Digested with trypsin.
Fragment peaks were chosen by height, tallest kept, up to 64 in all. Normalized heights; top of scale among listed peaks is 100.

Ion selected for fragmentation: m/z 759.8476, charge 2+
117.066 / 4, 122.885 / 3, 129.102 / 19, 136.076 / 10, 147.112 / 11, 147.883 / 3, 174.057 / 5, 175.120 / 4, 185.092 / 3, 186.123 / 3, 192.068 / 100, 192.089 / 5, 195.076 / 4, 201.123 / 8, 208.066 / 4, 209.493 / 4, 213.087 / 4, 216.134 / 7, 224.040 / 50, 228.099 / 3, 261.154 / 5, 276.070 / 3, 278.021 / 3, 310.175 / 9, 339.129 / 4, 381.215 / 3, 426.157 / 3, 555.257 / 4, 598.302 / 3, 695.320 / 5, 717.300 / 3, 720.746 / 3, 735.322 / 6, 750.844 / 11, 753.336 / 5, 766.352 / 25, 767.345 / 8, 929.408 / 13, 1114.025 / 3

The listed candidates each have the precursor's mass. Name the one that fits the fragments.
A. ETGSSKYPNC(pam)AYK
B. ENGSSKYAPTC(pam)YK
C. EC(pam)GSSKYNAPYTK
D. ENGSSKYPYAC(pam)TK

Final answer: A, ETGSSKYPNC(pam)AYK. A count of matched b and y ions gives 8 for A, 4 for B, 2 for C and 3 for D.

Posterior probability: 99%
Peak identities: y1-18 at 129.102, immonium Y at 136.076, y1 at 147.112, b2-18 at 213.087, y2 at 310.175, y3 at 381.215, y4 at 555.257, y12^2 at 695.320, b7-18 at 735.322, precursor-18^2 at 750.844, b7 at 753.336, y6 at 766.352, y7 at 929.408